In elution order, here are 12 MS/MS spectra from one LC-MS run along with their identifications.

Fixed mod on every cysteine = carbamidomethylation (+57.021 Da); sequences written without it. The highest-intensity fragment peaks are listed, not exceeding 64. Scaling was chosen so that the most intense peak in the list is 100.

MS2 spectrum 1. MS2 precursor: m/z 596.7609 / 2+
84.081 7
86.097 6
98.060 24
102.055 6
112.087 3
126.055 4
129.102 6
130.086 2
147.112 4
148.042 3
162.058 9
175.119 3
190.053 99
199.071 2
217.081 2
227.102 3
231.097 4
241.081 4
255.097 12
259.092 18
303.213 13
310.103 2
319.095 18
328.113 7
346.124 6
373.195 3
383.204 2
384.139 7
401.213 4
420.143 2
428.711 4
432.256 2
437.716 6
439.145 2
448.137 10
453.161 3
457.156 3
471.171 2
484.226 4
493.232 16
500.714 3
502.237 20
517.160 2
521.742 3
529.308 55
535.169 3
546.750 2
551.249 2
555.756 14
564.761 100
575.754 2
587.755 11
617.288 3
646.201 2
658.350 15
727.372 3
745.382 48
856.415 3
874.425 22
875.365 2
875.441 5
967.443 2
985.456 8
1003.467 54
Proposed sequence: [+42.0106]-M[+15.9949]EESEPERK 99%
Modified residues: acetylation on the N-terminus and oxidation on M1 | Monoisotopic mass: 1191.5078 Da | Explained intensity: 87% | Taxon: Homo sapiens | Stretches of unproven order: none
Peak assignments:
84.081 7 immonium K-NH3
86.097 6 ?
98.060 24 ?
102.055 6 immonium E
112.087 3 immonium R-NH3
126.055 4 ?
129.102 6 y1-H2O
130.086 2 y1-NH3
147.112 4 y1
148.042 3 ?
162.058 9 a1
175.119 3 ?
190.053 99 b1
199.071 2 internal ES-H2O
217.081 2 internal ES
227.102 3 internal EP
231.097 4 internal EE-CO
241.081 4 internal EE-H2O
255.097 12 b2-CH4SO
259.092 18 internal EE
303.213 13 y2
310.103 2 ?
319.095 18 b2
328.113 7 internal EES-H2O
346.124 6 internal EES
373.195 3 y6^2+
383.204 2 internal PER
384.139 7 b3-CH4SO
401.213 4 ?
420.143 2 a3
428.711 4 y7-H2O^2+
432.256 2 y3
437.716 6 y7^2+
439.145 2 ?
448.137 10 b3
453.161 3 ?
457.156 3 ?
471.171 2 b4-CH4SO
484.226 4 ?
493.232 16 y8-H2O^2+
500.714 3 ?
502.237 20 y8^2+
517.160 2 b4-H2O
521.742 3 ?
529.308 55 y4
535.169 3 b4
546.750 2 ?
551.249 2 ?
555.756 14 ?
564.761 100 p-CH4SO^2+
575.754 2 ?
587.755 11 p-H2O^2+
617.288 3 ?
646.201 2 b5-H2O
658.350 15 y5
727.372 3 y6-H2O
745.382 48 y6
856.415 3 y7-H2O
874.425 22 y7
875.365 2 ?
875.441 5 ?
967.443 2 ?
985.456 8 y8-H2O
1003.467 54 y8

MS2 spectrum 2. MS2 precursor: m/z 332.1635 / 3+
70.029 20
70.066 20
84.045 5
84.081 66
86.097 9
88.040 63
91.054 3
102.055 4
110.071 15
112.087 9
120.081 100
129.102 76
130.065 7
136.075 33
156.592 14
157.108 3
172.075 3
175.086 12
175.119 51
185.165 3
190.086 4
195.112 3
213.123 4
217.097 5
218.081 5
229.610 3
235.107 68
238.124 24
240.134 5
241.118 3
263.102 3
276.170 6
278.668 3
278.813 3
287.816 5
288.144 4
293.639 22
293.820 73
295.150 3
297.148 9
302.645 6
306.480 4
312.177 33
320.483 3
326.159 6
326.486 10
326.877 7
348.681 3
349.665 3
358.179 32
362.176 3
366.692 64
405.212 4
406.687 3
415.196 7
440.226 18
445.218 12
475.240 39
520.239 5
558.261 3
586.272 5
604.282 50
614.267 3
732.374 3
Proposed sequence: DFKEYHR 99%
Modified residues: none | Monoisotopic mass: 993.4668 Da | Explained intensity: 76% | Stretches of unproven order: none
Peak assignments:
70.029 20 ?
70.066 20 ?
84.045 5 immonium E-H2O
84.081 66 immonium K-NH3
86.097 9 ?
88.040 63 a1
91.054 3 ?
102.055 4 immonium E
110.071 15 immonium H
112.087 9 immonium R-NH3
120.081 100 immonium F
129.102 76 ?
130.065 7 ?
136.075 33 immonium Y
156.592 14 y2^2+
157.108 3 y1-H2O
172.075 3 ?
175.086 12 ?
175.119 51 y1
185.165 3 ?
190.086 4 ?
195.112 3 ?
213.123 4 ?
217.097 5 ?
218.081 5 ?
229.610 3 y3-NH3^2+
235.107 68 a2
238.124 24 y3^2+
240.134 5 ?
241.118 3 ?
263.102 3 b2
276.170 6 internal FK
278.668 3 ?
278.813 3 ?
287.816 5 ?
288.144 4 ?
293.639 22 y4-H2O^2+
293.820 73 y6^3+
295.150 3 y2-NH3
297.148 9 ?
302.645 6 y4^2+
306.480 4 ?
312.177 33 y2
320.483 3 ?
326.159 6 p-H2O^3+
326.486 10 p-NH3^3+
326.877 7 ?
348.681 3 ?
349.665 3 ?
358.179 32 y5-NH3^2+
362.176 3 ?
366.692 64 y5^2+
405.212 4 internal FKE
406.687 3 ?
415.196 7 ?
440.226 18 y6^2+
445.218 12 ?
475.240 39 y3
520.239 5 b4
558.261 3 ?
586.272 5 y4-H2O
604.282 50 y4
614.267 3 ?
732.374 3 y5

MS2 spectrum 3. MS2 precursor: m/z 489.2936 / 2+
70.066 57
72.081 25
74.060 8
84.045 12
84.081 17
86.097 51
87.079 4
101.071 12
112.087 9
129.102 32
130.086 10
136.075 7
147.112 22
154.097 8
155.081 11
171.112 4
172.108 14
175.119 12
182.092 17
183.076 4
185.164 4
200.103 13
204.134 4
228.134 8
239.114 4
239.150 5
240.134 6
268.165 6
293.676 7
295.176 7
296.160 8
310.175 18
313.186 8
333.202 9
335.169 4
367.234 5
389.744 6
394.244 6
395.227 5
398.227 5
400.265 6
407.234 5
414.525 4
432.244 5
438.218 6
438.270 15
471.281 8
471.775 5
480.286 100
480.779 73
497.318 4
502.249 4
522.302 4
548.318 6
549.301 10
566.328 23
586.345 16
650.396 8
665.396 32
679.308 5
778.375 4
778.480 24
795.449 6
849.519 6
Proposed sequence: QAIVQKYK 99%
Modified residues: none | Monoisotopic mass: 976.5706 Da | Explained intensity: 72% | Taxon: Homo sapiens | Stretches of unproven order: none
Peak assignments:
70.066 57 ?
72.081 25 immonium V
74.060 8 ?
84.045 12 immonium Q-NH3
84.081 17 immonium K-NH3
86.097 51 immonium L/I
87.079 4 ?
101.071 12 a1
112.087 9 ?
129.102 32 y1-H2O
130.086 10 y1-NH3
136.075 7 immonium Y
147.112 22 y1
154.097 8 ?
155.081 11 ?
171.112 4 ?
172.108 14 a2
175.119 12 ?
182.092 17 b2-H2O
183.076 4 b2-NH3
185.164 4 ?
200.103 13 b2
204.134 4 ?
228.134 8 internal VQ
239.114 4 ?
239.150 5 ?
240.134 6 ?
268.165 6 ?
293.676 7 ?
295.176 7 b3-H2O
296.160 8 b3-NH3
310.175 18 y2
313.186 8 b3
333.202 9 y5^2+
335.169 4 ?
367.234 5 ?
389.744 6 y6^2+
394.244 6 b4-H2O
395.227 5 b4-NH3
398.227 5 ?
400.265 6 ?
407.234 5 b7-H2O^2+
414.525 4 ?
432.244 5 ?
438.218 6 ?
438.270 15 y3
471.281 8 ?
471.775 5 ?
480.286 100 p-H2O^2+
480.779 73 p-NH3^2+
497.318 4 ?
502.249 4 ?
522.302 4 b5-H2O
548.318 6 y4-H2O
549.301 10 y4-NH3
566.328 23 y4
586.345 16 ?
650.396 8 b6-H2O
665.396 32 y5
679.308 5 ?
778.375 4 ?
778.480 24 y6
795.449 6 ?
849.519 6 y7

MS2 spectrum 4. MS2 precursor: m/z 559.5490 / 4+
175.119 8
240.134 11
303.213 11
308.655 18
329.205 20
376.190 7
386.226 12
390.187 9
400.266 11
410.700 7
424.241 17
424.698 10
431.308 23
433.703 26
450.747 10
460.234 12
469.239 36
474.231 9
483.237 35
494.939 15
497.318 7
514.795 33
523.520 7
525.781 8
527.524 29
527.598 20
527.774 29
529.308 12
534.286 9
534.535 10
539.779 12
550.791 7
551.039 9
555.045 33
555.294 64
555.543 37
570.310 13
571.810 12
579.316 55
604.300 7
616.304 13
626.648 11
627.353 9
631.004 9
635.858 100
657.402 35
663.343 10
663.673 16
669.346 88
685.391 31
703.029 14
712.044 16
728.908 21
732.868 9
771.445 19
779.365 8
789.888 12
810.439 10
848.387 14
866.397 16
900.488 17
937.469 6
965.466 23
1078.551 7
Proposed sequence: TKDRDYSVLEKENPEKRK 99%
Modified residues: none | Monoisotopic mass: 2234.1655 Da | Explained intensity: 78% | Taxon: Homo sapiens | Stretches of unproven order: R4-D5, P14-E15, R17-K18
Peak assignments:
175.119 8 ?
240.134 11 ?
303.213 11 y2
308.655 18 b5^2+
329.205 20 y5^2+
376.190 7 ?
386.226 12 y6^2+
390.187 9 b6^2+
400.266 11 ?
410.700 7 ?
424.241 17 y10^3+
424.698 10 b7-H2O^2+
431.308 23 y3
433.703 26 b7^2+
450.747 10 y7^2+
460.234 12 ?
469.239 36 internal KENP
474.231 9 b8-H2O^2+
483.237 35 b8^2+
494.939 15 ?
497.318 7 ?
514.795 33 y8^2+
523.520 7 ?
525.781 8 ?
527.524 29 ?
527.598 20 ?
527.774 29 ?
529.308 12 ?
534.286 9 y17^4+
534.535 10 y17^4+ isotope
539.779 12 b9^2+
550.791 7 ?
551.039 9 ?
555.045 33 p-H2O^4+
555.294 64 p-NH3^4+
555.543 37 p-NH3^4+ isotope
570.310 13 y9-H2O^2+
571.810 12 ?
579.316 55 y9^2+
604.300 7 b10^2+
616.304 13 b5
626.648 11 ?
627.353 9 ?
631.004 9 y15^3+
635.858 100 y10^2+
657.402 35 y5
663.343 10 ?
663.673 16 ?
669.346 88 y16^3+
685.391 31 y11^2+
703.029 14 ?
712.044 16 y17^3+
728.908 21 y12^2+
732.868 9 b12^2+
771.445 19 y6
779.365 8 b6
789.888 12 b13^2+
810.439 10 y13^2+
848.387 14 b7-H2O
866.397 16 b7
900.488 17 y7
937.469 6 a8
965.466 23 b8
1078.551 7 b9

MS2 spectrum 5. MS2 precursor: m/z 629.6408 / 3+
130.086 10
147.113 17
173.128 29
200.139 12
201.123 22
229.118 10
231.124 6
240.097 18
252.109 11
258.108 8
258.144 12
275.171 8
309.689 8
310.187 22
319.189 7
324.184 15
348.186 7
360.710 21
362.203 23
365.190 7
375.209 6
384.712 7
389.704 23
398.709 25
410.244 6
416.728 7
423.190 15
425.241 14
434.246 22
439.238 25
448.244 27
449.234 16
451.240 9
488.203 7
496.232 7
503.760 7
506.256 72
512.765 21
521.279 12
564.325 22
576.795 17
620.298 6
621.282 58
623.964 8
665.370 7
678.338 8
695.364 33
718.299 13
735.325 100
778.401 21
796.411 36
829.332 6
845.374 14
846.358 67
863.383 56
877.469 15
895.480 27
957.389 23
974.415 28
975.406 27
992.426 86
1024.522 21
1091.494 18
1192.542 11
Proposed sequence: AKHNLMTVEQNN[+0.9840]GSSQK 90%; else AKHNLMTVEQN[+0.9840]NGSSQK 5%
Modified residues: deamidation on N12 | Monoisotopic mass: 1885.8952 Da | Explained intensity: 86% | Taxon: Homo sapiens | Stretches of unproven order: A1-K2, H3-N4
Peak assignments for the first candidate:
130.086 10 y1-NH3
147.113 17 y1
173.128 29 internal TV-CO
200.139 12 b2
201.123 22 internal TV
229.118 10 internal VE
231.124 6 ?
240.097 18 internal EQ-H2O
252.109 11 internal HN
258.108 8 internal EQ
258.144 12 y2-NH3
275.171 8 y2
309.689 8 ?
310.187 22 ?
319.189 7 b3-H2O
324.184 15 ?
348.186 7 b6^2+
360.710 21 ?
362.203 23 y3
365.190 7 internal HNL
375.209 6 ?
384.712 7 ?
389.704 23 b7-H2O^2+
398.709 25 b7^2+
410.244 6 ?
416.728 7 ?
423.190 15 y8-H2O^2+
425.241 14 ?
434.246 22 ?
439.238 25 b8-H2O^2+
448.244 27 b8^2+
449.234 16 y4
451.240 9 b4
488.203 7 y9-NH3^2+
496.232 7 internal HNLM
503.760 7 b9-H2O^2+
506.256 72 y5
512.765 21 b9^2+
521.279 12 ?
564.325 22 b5
576.795 17 b10^2+
620.298 6 ?
621.282 58 y6
623.964 8 p-NH3^3+
665.370 7 ?
678.338 8 b6-NH3
695.364 33 b6
718.299 13 y7-NH3
735.325 100 y7
778.401 21 b7-H2O
796.411 36 b7
829.332 6 ?
845.374 14 y8-H2O
846.358 67 y8-NH3
863.383 56 y8
877.469 15 b8-H2O
895.480 27 b8
957.389 23 ?
974.415 28 y9-H2O
975.406 27 y9-NH3
992.426 86 y9
1024.522 21 b9
1091.494 18 y10
1192.542 11 y11

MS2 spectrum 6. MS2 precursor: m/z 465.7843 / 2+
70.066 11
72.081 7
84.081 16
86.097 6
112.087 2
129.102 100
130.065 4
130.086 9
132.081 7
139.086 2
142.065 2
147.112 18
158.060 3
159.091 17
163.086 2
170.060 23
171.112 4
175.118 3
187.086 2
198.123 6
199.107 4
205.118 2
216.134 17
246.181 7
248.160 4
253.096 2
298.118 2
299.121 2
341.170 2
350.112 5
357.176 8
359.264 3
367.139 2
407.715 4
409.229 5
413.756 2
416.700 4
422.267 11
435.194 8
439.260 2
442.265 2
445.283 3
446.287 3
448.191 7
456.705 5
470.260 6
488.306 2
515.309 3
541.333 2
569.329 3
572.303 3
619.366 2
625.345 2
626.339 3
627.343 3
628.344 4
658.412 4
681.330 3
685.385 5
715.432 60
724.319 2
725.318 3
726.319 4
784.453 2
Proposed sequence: SKGGIEIVK 99%
Modified residues: none | Monoisotopic mass: 929.5546 Da | Explained intensity: 61% | Taxon: Homo sapiens | Stretches of unproven order: G4-I5
Peak assignments:
70.066 11 ?
72.081 7 immonium V
84.081 16 immonium K-NH3
86.097 6 immonium L/I
112.087 2 ?
129.102 100 y1-H2O
130.065 4 ?
130.086 9 y1-NH3
132.081 7 ?
139.086 2 ?
142.065 2 ?
147.112 18 y1
158.060 3 ?
159.091 17 ?
163.086 2 ?
170.060 23 ?
171.112 4 ?
175.118 3 ?
187.086 2 ?
198.123 6 b2-H2O
199.107 4 b2-NH3
205.118 2 ?
216.134 17 b2
246.181 7 y2
248.160 4 ?
253.096 2 ?
298.118 2 ?
299.121 2 ?
341.170 2 ?
350.112 5 ?
357.176 8 internal GGIE
359.264 3 y3
367.139 2 ?
407.715 4 ?
409.229 5 ?
413.756 2 y8-NH3^2+
416.700 4 ?
422.267 11 y8^2+
435.194 8 ?
439.260 2 ?
442.265 2 ?
445.283 3 ?
446.287 3 ?
448.191 7 ?
456.705 5 ?
470.260 6 ?
488.306 2 y4
515.309 3 ?
541.333 2 ?
569.329 3 ?
572.303 3 b6
619.366 2 ?
625.345 2 ?
626.339 3 ?
627.343 3 ?
628.344 4 ?
658.412 4 y6
681.330 3 ?
685.385 5 b7
715.432 60 y7
724.319 2 ?
725.318 3 ?
726.319 4 ?
784.453 2 b8

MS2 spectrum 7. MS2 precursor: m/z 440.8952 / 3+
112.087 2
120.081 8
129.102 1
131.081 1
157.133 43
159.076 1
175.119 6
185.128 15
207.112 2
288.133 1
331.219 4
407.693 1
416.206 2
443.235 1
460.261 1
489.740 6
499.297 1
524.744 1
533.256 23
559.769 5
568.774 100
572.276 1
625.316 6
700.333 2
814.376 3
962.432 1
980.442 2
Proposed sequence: ALASFNQEERR 99%
Modified residues: none | Monoisotopic mass: 1319.6582 Da | Explained intensity: 97% | Stretches of unproven order: N6-E8
Peak assignments:
112.087 2 immonium R-NH3
120.081 8 immonium F
129.102 1 ?
131.081 1 internal AS-CO
157.133 43 a2
159.076 1 internal AS
175.119 6 y1
185.128 15 b2
207.112 2 ?
288.133 1 ?
331.219 4 y2
407.693 1 y6-NH3^2+
416.206 2 y6^2+
443.235 1 y3-NH3
460.261 1 y3
489.740 6 y7^2+
499.297 1 ?
524.744 1 y8-NH3^2+
533.256 23 y8^2+
559.769 5 y9-H2O^2+
568.774 100 y9^2+
572.276 1 y4-NH3
625.316 6 y10^2+
700.333 2 y5-NH3
814.376 3 y6-NH3
962.432 1 ?
980.442 2 ?

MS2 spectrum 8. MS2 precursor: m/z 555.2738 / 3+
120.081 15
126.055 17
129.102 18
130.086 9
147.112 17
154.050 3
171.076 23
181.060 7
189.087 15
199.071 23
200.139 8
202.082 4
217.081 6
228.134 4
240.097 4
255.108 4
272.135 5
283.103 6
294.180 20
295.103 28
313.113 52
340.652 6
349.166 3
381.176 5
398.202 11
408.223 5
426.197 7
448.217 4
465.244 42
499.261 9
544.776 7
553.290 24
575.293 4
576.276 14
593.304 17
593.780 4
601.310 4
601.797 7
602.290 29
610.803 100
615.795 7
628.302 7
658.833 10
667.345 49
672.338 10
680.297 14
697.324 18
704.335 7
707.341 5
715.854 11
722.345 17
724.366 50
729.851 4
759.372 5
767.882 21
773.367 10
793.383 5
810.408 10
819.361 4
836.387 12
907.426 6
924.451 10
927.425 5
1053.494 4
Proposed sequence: ESNLDRLNEQGNFK 99%
Modified residues: none | Monoisotopic mass: 1662.7962 Da | Explained intensity: 78% | Taxon: Homo sapiens | Stretches of unproven order: R6-L7
Peak assignments:
120.081 15 immonium F
126.055 17 ?
129.102 18 y1-H2O
130.086 9 y1-NH3
147.112 17 y1
154.050 3 ?
171.076 23 ?
181.060 7 ?
189.087 15 a2
199.071 23 b2-H2O
200.139 8 internal NL-CO
202.082 4 internal SN
217.081 6 b2
228.134 4 internal NL
240.097 4 ?
255.108 4 ?
272.135 5 internal DR
283.103 6 ?
294.180 20 y2
295.103 28 ?
313.113 52 b3-H2O
340.652 6 ?
349.166 3 b6-H2O^2+
381.176 5 ?
398.202 11 ?
408.223 5 y3
426.197 7 b4-H2O
448.217 4 y4-NH3
465.244 42 y4
499.261 9 internal NLDR
544.776 7 y9-NH3^2+
553.290 24 y9^2+
575.293 4 ?
576.276 14 y5-NH3
593.304 17 y5
593.780 4 ?
601.310 4 ?
601.797 7 y10-H2O^2+
602.290 29 y10-NH3^2+
610.803 100 y10^2+
615.795 7 ?
628.302 7 ?
658.833 10 y11-NH3^2+
667.345 49 y11^2+
672.338 10 ?
680.297 14 ?
697.324 18 b6-H2O
704.335 7 y6-H2O
707.341 5 ?
715.854 11 y12-NH3^2+
722.345 17 y6
724.366 50 y12^2+
729.851 4 ?
759.372 5 y13-NH3^2+
767.882 21 y13^2+
773.367 10 ?
793.383 5 ?
810.408 10 b7-H2O
819.361 4 y7-NH3
836.387 12 y7
907.426 6 ?
924.451 10 b8-H2O
927.425 5 ?
1053.494 4 b9-H2O

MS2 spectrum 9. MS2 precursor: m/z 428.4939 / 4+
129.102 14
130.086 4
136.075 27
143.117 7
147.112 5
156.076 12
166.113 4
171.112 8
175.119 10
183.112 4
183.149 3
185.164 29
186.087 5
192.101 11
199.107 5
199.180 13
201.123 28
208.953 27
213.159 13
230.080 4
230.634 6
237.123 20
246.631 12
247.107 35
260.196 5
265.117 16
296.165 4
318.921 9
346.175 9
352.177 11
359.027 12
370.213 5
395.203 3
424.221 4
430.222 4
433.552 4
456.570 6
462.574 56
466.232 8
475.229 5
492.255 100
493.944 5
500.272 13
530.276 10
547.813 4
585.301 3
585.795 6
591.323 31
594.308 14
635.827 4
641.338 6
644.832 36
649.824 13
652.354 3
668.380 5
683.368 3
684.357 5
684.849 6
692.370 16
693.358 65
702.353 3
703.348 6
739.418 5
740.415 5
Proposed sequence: VLLPTQKIDNEERR 99%
Modified residues: none | Monoisotopic mass: 1709.9424 Da | Explained intensity: 37% | Taxon: Homo sapiens | Stretches of unproven order: V1-L2, I8-D9, N10-E11
Peak assignments:
129.102 14 ?
130.086 4 ?
136.075 27 ?
143.117 7 ?
147.112 5 ?
156.076 12 ?
166.113 4 y2^2+
171.112 8 ?
175.119 10 y1
183.112 4 ?
183.149 3 ?
185.164 29 a2
186.087 5 ?
192.101 11 ?
199.107 5 ?
199.180 13 ?
201.123 28 ?
208.953 27 ?
213.159 13 b2
230.080 4 ?
230.634 6 y3^2+
237.123 20 ?
246.631 12 ?
247.107 35 ?
260.196 5 ?
265.117 16 ?
296.165 4 ?
318.921 9 ?
346.175 9 ?
352.177 11 y5^2+
359.027 12 ?
370.213 5 ?
395.203 3 ?
424.221 4 ?
430.222 4 y10^3+
433.552 4 ?
456.570 6 ?
462.574 56 y11^3+
466.232 8 y7^2+
475.229 5 ?
492.255 100 ?
493.944 5 ?
500.272 13 y12^3+
530.276 10 y8^2+
547.813 4 ?
585.301 3 y9-H2O^2+
585.795 6 y9-NH3^2+
591.323 31 ?
594.308 14 y9^2+
635.827 4 y10-H2O^2+
641.338 6 ?
644.832 36 y10^2+
649.824 13 ?
652.354 3 ?
668.380 5 ?
683.368 3 internal PTQKID
684.357 5 y11-H2O^2+
684.849 6 y11-NH3^2+
692.370 16 ?
693.358 65 y11^2+
702.353 3 ?
703.348 6 y5
739.418 5 ?
740.415 5 ?

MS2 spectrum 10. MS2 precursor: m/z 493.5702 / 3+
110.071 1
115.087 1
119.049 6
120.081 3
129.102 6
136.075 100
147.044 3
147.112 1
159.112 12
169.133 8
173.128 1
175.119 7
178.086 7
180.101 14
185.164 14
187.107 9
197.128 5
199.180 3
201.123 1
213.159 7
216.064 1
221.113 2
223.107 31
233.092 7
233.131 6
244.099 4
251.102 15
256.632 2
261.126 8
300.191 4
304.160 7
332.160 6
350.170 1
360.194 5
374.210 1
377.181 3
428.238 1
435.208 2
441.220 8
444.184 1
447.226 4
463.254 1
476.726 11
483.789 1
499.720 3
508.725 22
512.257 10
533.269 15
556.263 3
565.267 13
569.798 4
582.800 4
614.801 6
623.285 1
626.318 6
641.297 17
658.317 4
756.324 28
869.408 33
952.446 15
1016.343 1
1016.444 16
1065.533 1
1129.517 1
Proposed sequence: YSVIM[+15.9949]LDEAHER 99%
Modified residues: oxidation on M5 | Monoisotopic mass: 1477.6871 Da | Explained intensity: 86% | Taxon: Homo sapiens | Stretches of unproven order: none
Peak assignments:
110.071 1 immonium H
115.087 1 ?
119.049 6 ?
120.081 3 ?
129.102 6 ?
136.075 100 immonium Y
147.044 3 ?
147.112 1 ?
159.112 12 internal SV-CO
169.133 8 ?
173.128 1 ?
175.119 7 y1
178.086 7 ?
180.101 14 ?
185.164 14 internal VI-CO
187.107 9 internal SV
197.128 5 ?
199.180 3 ?
201.123 1 ?
213.159 7 internal VI
216.064 1 ?
221.113 2 y3^2+
223.107 31 a2
233.092 7 b2-H2O
233.131 6 internal IM[+15.9949]-CO
244.099 4 ?
251.102 15 b2
256.632 2 y4^2+
261.126 8 internal IM[+15.9949]
300.191 4 internal SVI
304.160 7 y2
332.160 6 b3-H2O
350.170 1 b3
360.194 5 internal VIM[+15.9949]
374.210 1 internal IM[+15.9949]L
377.181 3 y9^3+
428.238 1 ?
435.208 2 y7^2+
441.220 8 y3
444.184 1 ?
447.226 4 internal SVIM[+15.9949]
463.254 1 b4
476.726 11 y8-CH4SO^2+
483.789 1 ?
499.720 3 y8-H2O^2+
508.725 22 y8^2+
512.257 10 y4
533.269 15 y9-CH4SO^2+
556.263 3 y9-H2O^2+
565.267 13 y9^2+
569.798 4 ?
582.800 4 y10-CH4SO^2+
614.801 6 y10^2+
623.285 1 y5-H2O
626.318 6 y11-CH4SO^2+
641.297 17 y5
658.317 4 y11^2+
756.324 28 y6
869.408 33 y7
952.446 15 y8-CH4SO
1016.343 1 ?
1016.444 16 y8
1065.533 1 y9-CH4SO
1129.517 1 y9

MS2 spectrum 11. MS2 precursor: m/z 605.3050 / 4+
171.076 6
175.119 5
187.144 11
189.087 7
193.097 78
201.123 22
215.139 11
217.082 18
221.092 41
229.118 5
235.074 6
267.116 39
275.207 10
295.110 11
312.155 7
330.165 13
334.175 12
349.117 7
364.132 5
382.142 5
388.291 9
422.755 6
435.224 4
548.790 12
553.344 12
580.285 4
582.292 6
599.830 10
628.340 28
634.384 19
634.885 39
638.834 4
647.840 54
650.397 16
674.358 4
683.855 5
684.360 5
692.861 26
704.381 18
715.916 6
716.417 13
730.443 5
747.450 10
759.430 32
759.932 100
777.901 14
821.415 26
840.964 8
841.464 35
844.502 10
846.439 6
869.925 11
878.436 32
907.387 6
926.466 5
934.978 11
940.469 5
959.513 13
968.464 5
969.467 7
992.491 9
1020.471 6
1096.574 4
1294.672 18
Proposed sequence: GYLTDLNSM[+15.9949]IPTHGGDINDIKK 99%
Modified residues: oxidation on M9 | Monoisotopic mass: 2417.1897 Da | Explained intensity: 43% | Taxon: Homo sapiens | Stretches of unproven order: G1-Y2, P11-T12, G14-D16, I17-D19
Peak assignments:
171.076 6 ?
175.119 5 ?
187.144 11 ?
189.087 7 ?
193.097 78 a2
201.123 22 ?
215.139 11 ?
217.082 18 ?
221.092 41 b2
229.118 5 ?
235.074 6 ?
267.116 39 ?
275.207 10 y2
295.110 11 ?
312.155 7 internal LTD-H2O
330.165 13 internal LTD
334.175 12 b3
349.117 7 internal NSM[+15.9949]
364.132 5 ?
382.142 5 ?
388.291 9 y3
422.755 6 ?
435.224 4 b4
548.790 12 y10^2+
553.344 12 ?
580.285 4 ?
582.292 6 ?
599.830 10 ?
628.340 28 ?
634.384 19 ?
634.885 39 ?
638.834 4 y12-H2O^2+
647.840 54 y12^2+
650.397 16 ?
674.358 4 ?
683.855 5 ?
684.360 5 ?
692.861 26 ?
704.381 18 y13^2+
715.916 6 ?
716.417 13 ?
730.443 5 y6
747.450 10 ?
759.430 32 ?
759.932 100 ?
777.901 14 y14^2+
821.415 26 y15^2+
840.964 8 ?
841.464 35 ?
844.502 10 ?
846.439 6 y16-CH4SO^2+
869.925 11 y16-NH3^2+
878.436 32 y16^2+
907.387 6 ?
926.466 5 y17-NH3^2+
934.978 11 y17^2+
940.469 5 ?
959.513 13 y9
968.464 5 ?
969.467 7 ?
992.491 9 y18^2+
1020.471 6 ?
1096.574 4 y10
1294.672 18 y12
Another precursor seems to contribute: MYSYPARVPPPPPIAR (3+, m/z 604.66): y1 175.119, b2 295.110, b3 382.142, y5 553.344, y6 650.397, y7 747.450, y8 844.502, b8 968.464

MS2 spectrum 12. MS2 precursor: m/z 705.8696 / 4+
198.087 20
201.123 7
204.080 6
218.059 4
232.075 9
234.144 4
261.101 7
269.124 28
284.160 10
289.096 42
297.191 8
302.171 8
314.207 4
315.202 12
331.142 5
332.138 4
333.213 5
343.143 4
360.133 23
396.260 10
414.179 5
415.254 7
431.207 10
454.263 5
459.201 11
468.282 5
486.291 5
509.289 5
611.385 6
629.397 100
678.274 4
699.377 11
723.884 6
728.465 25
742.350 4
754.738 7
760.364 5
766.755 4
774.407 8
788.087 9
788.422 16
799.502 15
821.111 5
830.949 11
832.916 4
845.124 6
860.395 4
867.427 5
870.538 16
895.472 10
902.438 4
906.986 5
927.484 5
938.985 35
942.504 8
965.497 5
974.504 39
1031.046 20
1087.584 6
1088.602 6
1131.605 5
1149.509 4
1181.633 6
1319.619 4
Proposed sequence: AGCAVTSLLASELTKDDAM[+15.9949]AAVPAKVSK 99%
Modified residues: oxidation on M19 | Monoisotopic mass: 2819.4409 Da | Explained intensity: 81% | Taxon: Homo sapiens | Stretches of unproven order: A1-C3, T6-S7, K15-D17, P23-K25, S27-K28
Peak assignments:
198.087 20 ?
201.123 7 internal VT
204.080 6 internal CA-CO
218.059 4 internal GC
232.075 9 internal CA
234.144 4 y2
261.101 7 a3
269.124 28 ?
284.160 10 internal TSL-H2O
289.096 42 b3
297.191 8 internal PAK
302.171 8 internal TSL
314.207 4 internal SLL
315.202 12 y6^2+
331.142 5 internal CAV
332.138 4 a4
333.213 5 y3
343.143 4 ?
360.133 23 b4
396.260 10 internal VPAK
414.179 5 ?
415.254 7 internal TSLL
431.207 10 a5
454.263 5 ?
459.201 11 b5
468.282 5 ?
486.291 5 ?
509.289 5 y10^2+
611.385 6 y6-H2O
629.397 100 y6
678.274 4 ?
699.377 11 ?
723.884 6 y14^2+
728.465 25 y7
742.350 4 b8-H2O
754.738 7 ?
760.364 5 b8
766.755 4 ?
774.407 8 y15^2+
788.087 9 y23^3+
788.422 16 y23^3+ isotope
799.502 15 y8
821.111 5 y24^3+
830.949 11 y16^2+
832.916 4 ?
845.124 6 ?
860.395 4 ?
867.427 5 ?
870.538 16 y9
895.472 10 y17^2+
902.438 4 b18^2+
906.986 5 y18-CH4SO^2+
927.484 5 ?
938.985 35 y18^2+
942.504 8 y19-CH4SO^2+
965.497 5 y19-H2O^2+
974.504 39 y19^2+
1031.046 20 y20^2+
1087.584 6 y21^2+
1088.602 6 y11
1131.605 5 ?
1149.509 4 ?
1181.633 6 y23^2+
1319.619 4 ?

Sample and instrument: Sample: Homo sapiens. Conditions of this sample: strain: HEK293T; material: cells. Digest: trypsin. The fragmentation method was HCD.